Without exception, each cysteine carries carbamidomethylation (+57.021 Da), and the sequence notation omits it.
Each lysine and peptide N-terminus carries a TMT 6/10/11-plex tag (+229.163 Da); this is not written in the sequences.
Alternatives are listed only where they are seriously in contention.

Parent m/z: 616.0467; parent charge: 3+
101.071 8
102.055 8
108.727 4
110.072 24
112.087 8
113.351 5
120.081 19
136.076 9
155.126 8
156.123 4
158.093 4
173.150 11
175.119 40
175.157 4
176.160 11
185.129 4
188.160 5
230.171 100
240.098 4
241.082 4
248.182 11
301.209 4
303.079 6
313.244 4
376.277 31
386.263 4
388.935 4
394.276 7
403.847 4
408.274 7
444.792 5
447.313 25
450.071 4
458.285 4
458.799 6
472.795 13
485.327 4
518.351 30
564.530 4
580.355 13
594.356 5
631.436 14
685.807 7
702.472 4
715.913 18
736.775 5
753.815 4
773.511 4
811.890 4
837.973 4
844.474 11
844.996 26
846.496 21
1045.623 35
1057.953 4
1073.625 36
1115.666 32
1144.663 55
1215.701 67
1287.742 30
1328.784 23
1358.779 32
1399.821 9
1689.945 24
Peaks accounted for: 102.055 (Imm-E), 230.171 (tag ion), 376.277 (y1+), 408.274 (b3++), 447.313 (y2+), 472.795 (b4++), 518.351 (y3+), 631.436 (y4+), 702.472 (y5+), 773.511 (y6+), 1073.625 (b5+), 1144.663 (b6+), 1215.701 (b7+), 1328.784 (b8+), 1399.821 (b9+)
First choice: VKEEEAALAAK (0.99)
Modifications: only the fixed ones | Molecular formula: C74[13C]12H147N16[15N]3O24 | Calculated monoisotopic mass: 1845.1180 Da | Mass error: +0.1 ppm | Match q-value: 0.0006 | Protein's organism: Homo sapiens | Precursor neutral mass: 1845.118 Da

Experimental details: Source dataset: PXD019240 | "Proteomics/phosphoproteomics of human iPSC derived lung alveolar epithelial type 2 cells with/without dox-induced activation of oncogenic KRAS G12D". Sampled organism(s): Homo sapiens. Sample details: strain: iPSC line with NKX2-1 GFP and SFTPC tdTomato reporters; material: iPSC-derived alveolar epithelial type 2 cells; genotype: doxycycline-inducible KRAS G12D in AAVS1; extract: whole proteome; tmt mix: doxycycline vs vehicle. Proteolytic enzyme: trypsin. The mass spectrometer was Q Exactive HF-X. Charge deconvolution was applied to those fragments whose charge was readable.